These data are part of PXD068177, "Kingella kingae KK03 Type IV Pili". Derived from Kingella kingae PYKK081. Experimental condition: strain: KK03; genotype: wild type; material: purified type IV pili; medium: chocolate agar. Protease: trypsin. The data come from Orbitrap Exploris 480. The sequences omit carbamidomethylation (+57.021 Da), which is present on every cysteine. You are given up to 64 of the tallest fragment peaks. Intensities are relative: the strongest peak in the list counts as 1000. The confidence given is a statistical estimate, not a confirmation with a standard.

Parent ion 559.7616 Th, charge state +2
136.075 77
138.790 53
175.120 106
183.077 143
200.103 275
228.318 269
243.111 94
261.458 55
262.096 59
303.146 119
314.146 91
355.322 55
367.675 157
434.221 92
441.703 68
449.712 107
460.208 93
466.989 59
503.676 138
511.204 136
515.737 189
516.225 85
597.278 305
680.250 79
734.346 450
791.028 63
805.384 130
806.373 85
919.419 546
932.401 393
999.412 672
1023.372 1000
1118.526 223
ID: AQNAHYMQR
How sure: firm
PTMs: none; Molecular formula: C46H71N17O14S; Calculated mass: 1117.5087 Da; Error: -0.1 ppm; Explained intensity: 43%; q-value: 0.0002; Protein match: PilC2 (pilC2, B6SE68); Location: 289-297; Taxon: Kingella kingae; Neutral mass: 1117.509 Da
Peak annotations:
919.419: y7
734.346: y5
597.278: y4
200.103: b2
515.737: y8-NH3²⁺
367.675: y5²⁺
183.077: b2-NH3
805.384: y6
175.120: y1
243.111: int QN
460.208: y7²⁺
434.221: y3
314.146: b3
136.075: imm(Y)